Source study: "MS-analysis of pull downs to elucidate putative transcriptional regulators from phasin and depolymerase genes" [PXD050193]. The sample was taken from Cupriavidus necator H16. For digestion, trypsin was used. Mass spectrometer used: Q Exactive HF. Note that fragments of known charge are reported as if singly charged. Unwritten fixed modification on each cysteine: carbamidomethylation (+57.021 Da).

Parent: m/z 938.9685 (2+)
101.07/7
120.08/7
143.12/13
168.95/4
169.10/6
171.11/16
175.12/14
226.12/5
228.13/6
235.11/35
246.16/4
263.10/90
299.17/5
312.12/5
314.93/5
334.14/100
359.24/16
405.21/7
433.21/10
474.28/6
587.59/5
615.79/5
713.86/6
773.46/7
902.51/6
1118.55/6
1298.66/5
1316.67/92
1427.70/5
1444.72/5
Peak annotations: 175.12: y1 | 246.16: y2 | 359.24: y3 | 773.46: y7 | 1316.67: y12 | 1444.72: y13 | 263.10: b2 | 334.14: b3 | 433.21: b4 | 1298.66: y12-H2O | 1427.70: y13-NH3 | 713.86: y13-H2O^2+ | 235.11: a2 | 143.12: int AV-CO | 171.11: int AV | 228.13: int VQ | 299.17: int AVQ | 101.07: imm(Q) | 120.08: imm(F)
Candidate peptides:
1) DFAVQPTSEEVVTDIAR, 99%
Calculated monoisotopic mass: 1875.9214 Da; Intensity explained: 88%; Cleavages seen: 8 of 16; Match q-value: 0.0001; Protein's organism: Cupriavidus necator; Residues the ladder does not order: D1-F2, P6-E10, V11-D14